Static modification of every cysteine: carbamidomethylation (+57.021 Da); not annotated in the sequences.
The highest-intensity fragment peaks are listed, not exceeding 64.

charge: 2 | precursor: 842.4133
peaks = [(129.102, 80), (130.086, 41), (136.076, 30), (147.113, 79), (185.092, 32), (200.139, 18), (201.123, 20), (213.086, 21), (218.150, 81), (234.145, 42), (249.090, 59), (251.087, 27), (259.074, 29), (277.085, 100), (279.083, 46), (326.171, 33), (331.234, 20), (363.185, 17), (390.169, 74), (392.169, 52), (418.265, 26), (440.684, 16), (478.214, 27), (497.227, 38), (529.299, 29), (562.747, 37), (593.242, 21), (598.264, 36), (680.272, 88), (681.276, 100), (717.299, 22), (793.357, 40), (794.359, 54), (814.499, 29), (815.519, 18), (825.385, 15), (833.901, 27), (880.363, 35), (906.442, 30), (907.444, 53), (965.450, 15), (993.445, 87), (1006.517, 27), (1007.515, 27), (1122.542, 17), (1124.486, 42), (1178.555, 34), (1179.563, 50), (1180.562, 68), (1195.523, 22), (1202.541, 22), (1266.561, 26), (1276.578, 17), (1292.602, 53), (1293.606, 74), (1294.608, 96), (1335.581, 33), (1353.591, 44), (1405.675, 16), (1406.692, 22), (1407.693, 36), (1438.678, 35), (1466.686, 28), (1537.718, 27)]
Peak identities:
* 147.11 = y1
* 218.15 = y2
* 331.23 = y3
* 418.27 = y4
* 717.30 = b6
* 880.36 = b7
* 440.68 = b7 2+
* 993.45 = b8
* 497.23 = b8 2+
* 1124.49 = b9
* 562.75 = b9 2+
* 1195.52 = b10
* 598.26 = b10 2+
* 1266.56 = b11
* 1353.59 = b12
* 1466.69 = b13
* 1537.72 = b14
* 129.10 = y1-H2O
* 130.09 = y1-NH3
* 200.14 = y2-H2O
* 201.12 = y2-NH3
* 1335.58 = b12-H2O
* 965.45 = a8
* 1438.68 = a13
* 833.90 = precursor-NH3 2+
* 136.08 = imm. Y
Candidates:
1. RGMENEYIMAASLAK	0.99
Error: +0.0 ppm
Bond coverage: 9 of 14
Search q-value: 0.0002
Measured neutral mass: 1682.812 Da

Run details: Conditions of this sample: organism: Metallosphaera javensis and Candidatus Micrarchaeota ARM-1; material: whole cells; treatment: co-culture with symbiont ARM-1. Proteins were subjected to digestion with trypsin. Fragment spectra were generated by HCD and measured on Orbitrap Exploris 480.